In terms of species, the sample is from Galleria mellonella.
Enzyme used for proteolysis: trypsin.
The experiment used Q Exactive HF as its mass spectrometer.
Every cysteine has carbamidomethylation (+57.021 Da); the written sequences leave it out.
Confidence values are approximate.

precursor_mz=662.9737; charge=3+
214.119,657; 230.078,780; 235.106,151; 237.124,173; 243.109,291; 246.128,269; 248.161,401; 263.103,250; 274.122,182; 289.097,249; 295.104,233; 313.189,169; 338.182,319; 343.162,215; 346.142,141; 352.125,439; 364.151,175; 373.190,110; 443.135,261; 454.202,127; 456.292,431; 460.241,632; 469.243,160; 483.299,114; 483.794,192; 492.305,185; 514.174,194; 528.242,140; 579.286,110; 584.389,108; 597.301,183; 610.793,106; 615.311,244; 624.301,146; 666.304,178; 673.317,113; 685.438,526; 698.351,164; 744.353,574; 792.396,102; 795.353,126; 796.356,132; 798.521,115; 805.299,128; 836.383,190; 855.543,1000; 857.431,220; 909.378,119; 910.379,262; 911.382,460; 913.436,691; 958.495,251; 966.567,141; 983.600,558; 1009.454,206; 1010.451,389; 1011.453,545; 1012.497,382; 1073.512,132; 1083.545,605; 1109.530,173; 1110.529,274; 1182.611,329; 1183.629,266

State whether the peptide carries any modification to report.
No modifications to list.

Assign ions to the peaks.
248.161 = y2 | 460.241 = y4 | 597.301 = y5 | 698.351 = y6 | 913.436 = y8 | 1012.497 = y9 | 1083.545 = y10 | 1182.611 = y11 | 792.396 = y15++ | 805.299 = b8 | 579.286 = y5-H2O | 443.135 = b5-H2O | 514.174 = b6-H2O | 289.097 = int(CGA) | 373.190 = int(CIV) | 454.202 = int(SQTH)

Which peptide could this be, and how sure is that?
EGGCGACIVAVSQTHPDTK
Confidence in the match: 99%

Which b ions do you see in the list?
b8.